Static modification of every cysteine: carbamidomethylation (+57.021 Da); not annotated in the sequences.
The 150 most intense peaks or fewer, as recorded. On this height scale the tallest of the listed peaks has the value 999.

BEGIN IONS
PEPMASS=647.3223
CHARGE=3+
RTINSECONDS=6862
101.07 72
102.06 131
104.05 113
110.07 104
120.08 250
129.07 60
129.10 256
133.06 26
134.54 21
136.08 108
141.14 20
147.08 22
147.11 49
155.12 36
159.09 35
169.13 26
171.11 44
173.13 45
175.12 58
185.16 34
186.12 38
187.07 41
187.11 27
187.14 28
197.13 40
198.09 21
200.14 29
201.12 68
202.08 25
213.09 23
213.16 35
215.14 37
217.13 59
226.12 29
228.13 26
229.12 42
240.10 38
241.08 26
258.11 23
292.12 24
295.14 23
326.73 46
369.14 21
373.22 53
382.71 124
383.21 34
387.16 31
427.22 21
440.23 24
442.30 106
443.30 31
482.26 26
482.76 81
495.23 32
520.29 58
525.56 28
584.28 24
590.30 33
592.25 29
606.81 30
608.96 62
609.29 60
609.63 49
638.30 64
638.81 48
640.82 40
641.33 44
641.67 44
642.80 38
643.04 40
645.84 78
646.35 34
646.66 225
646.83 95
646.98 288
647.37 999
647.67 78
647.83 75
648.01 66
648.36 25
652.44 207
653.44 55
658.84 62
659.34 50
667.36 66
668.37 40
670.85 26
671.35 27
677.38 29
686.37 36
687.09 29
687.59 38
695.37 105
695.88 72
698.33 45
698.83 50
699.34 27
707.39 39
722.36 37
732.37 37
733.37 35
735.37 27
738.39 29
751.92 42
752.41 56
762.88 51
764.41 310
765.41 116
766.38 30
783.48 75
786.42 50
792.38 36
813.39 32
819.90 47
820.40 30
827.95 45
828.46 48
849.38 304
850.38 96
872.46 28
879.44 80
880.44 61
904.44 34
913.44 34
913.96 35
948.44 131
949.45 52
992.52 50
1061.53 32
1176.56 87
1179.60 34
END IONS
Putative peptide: RDDIFSDVLDPFFPTR
Conf.: 0.99
Mods: none | Chemical formula: C89H130N22O27 | Monoisotopic mass: 1938.9476 Da | Matched intensity: 23% | Cleavages seen: 9 of 15 | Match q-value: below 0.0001 | Precursor neutral mass: 1938.945 Da
Ion assignments:
m/z 175.12: y1 +R
m/z 373.22: y3 +PT
m/z 520.29: y4 +F
m/z 667.36: y5 +F
m/z 764.41: y6 +P
m/z 382.71: y6++
m/z 879.44: y7 +D
m/z 440.23: y7++
m/z 992.52: y8 +L
m/z 387.16: b3 +RDD
m/z 849.38: b7
m/z 948.44: b8 +V
m/z 1061.53: b9 +L
m/z 1176.56: b10 +D
m/z 641.33: prec-H2O+++
m/z 120.08: Imm-F
m/z 765.41: y6 M+1
m/z 850.38: b7 M+1
m/z 880.44: y7 M+1
m/z 949.45: b8 M+1

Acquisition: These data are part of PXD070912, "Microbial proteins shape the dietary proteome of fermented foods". Metaproteomic survey of 17 fermented foods, each analysed in triplicate, to measure how much microbial protein contributes to the food proteome. This subset holds three tempeh runs. Experimental condition: material: tempeh; extract: SDS lysate, S-Trap tryptic peptides. Digestion protease: trypsin. Spectra were acquired by HCD fragmentation; the instrument was Orbitrap Exploris 480.